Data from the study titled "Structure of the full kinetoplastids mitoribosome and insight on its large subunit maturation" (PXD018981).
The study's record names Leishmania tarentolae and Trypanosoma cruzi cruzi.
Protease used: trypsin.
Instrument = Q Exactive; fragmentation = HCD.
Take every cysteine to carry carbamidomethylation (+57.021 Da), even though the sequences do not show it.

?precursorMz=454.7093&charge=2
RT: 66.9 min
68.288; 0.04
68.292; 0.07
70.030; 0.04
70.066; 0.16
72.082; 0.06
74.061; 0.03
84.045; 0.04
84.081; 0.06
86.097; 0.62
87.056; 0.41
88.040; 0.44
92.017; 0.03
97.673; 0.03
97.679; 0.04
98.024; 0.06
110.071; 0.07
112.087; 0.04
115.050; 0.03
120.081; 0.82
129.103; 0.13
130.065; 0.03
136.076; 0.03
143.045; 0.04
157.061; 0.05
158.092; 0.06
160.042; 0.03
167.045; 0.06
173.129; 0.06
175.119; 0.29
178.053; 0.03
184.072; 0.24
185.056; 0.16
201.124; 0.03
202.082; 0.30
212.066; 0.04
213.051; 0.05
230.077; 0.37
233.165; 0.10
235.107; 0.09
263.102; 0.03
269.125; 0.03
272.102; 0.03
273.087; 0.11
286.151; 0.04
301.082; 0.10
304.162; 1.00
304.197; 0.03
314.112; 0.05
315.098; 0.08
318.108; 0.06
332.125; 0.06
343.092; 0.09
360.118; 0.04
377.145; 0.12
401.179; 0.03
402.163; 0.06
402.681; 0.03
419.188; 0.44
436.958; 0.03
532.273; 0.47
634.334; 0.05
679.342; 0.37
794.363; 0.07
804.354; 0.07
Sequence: NDFLDER - 0.99
Elemental formula: C38H57N11O15 | Cleavages seen: 6 of 6 | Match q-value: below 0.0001 | Residues whose order the peaks leave open: none
Interpreted peaks:
68.288; 0.04 <?>
68.292; 0.07 <?>
70.030; 0.04 <?>
70.066; 0.16 <?>
72.082; 0.06 <?>
74.061; 0.03 <?>
84.045; 0.04 <E-H2O immonium>
84.081; 0.06 <?>
86.097; 0.62 <L/I immonium>
87.056; 0.41 <a1>
88.040; 0.44 <D immonium>
92.017; 0.03 <?>
97.673; 0.03 <?>
97.679; 0.04 <?>
98.024; 0.06 <?>
110.071; 0.07 <?>
112.087; 0.04 <R-NH3 immonium>
115.050; 0.03 <?>
120.081; 0.82 <F immonium>
129.103; 0.13 <?>
130.065; 0.03 <?>
136.076; 0.03 <?>
143.045; 0.04 <?>
157.061; 0.05 <?>
158.092; 0.06 <y1-NH3>
160.042; 0.03 <?>
167.045; 0.06 <?>
173.129; 0.06 <?>
175.119; 0.29 <y1>
178.053; 0.03 <?>
184.072; 0.24 <?>
185.056; 0.16 <?>
201.124; 0.03 <?>
202.082; 0.30 <a2>
212.066; 0.04 <b2-H2O>
213.051; 0.05 <b2-NH3>
230.077; 0.37 <b2>
233.165; 0.10 <?>
235.107; 0.09 <DF-CO internal>
263.102; 0.03 <DF internal>
269.125; 0.03 <?>
272.102; 0.03 <?>
273.087; 0.11 <?>
286.151; 0.04 <y2-H2O>
301.082; 0.10 <?>
304.162; 1.00 <y2>
304.197; 0.03 <?>
314.112; 0.05 <?>
315.098; 0.08 <?>
318.108; 0.06 <?>
332.125; 0.06 <?>
343.092; 0.09 <?>
360.118; 0.04 <b3-NH3>
377.145; 0.12 <b3>
401.179; 0.03 <y3-H2O>
402.163; 0.06 <y3-NH3>
402.681; 0.03 <?>
419.188; 0.44 <y3>
436.958; 0.03 <?>
532.273; 0.47 <y4>
634.334; 0.05 <?>
679.342; 0.37 <y5>
794.363; 0.07 <y6>
804.354; 0.07 <?>